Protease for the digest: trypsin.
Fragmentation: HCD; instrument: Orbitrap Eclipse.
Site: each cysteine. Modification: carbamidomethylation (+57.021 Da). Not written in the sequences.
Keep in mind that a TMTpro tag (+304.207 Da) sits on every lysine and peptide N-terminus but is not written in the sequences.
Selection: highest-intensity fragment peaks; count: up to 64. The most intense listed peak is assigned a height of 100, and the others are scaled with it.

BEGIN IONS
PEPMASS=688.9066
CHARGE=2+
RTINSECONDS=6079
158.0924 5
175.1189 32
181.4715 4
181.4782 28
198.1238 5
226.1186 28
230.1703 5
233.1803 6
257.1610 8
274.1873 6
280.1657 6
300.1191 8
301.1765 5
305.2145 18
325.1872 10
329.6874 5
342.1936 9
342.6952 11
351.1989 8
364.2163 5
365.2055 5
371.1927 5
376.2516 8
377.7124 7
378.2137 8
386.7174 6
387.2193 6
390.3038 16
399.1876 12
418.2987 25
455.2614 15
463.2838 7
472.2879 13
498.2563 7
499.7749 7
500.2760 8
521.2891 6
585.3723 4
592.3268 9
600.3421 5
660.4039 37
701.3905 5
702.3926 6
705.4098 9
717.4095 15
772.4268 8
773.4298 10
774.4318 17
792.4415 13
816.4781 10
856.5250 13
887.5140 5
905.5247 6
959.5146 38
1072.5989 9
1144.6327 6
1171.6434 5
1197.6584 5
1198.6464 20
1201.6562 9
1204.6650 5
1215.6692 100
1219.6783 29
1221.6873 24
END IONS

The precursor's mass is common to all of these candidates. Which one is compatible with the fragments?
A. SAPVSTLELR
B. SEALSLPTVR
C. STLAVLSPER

Select B (SEALSLPTVR). The b and y ions that match come to 2 for A, 10 for B and 1 for C.

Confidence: firm, 99%
Ions assigned:
175.1189,y1
274.1873,y2
472.2879,y4
585.3723,y5
856.5250,y8
521.2891,b2
592.3268,b3
705.4098,b4
792.4415,b5
905.5247,b6
158.0924,y1-NH3
257.1610,y2-NH3
455.2614,y4-NH3
774.4318,b5-H2O
887.5140,b6-H2O
305.2145,intact tag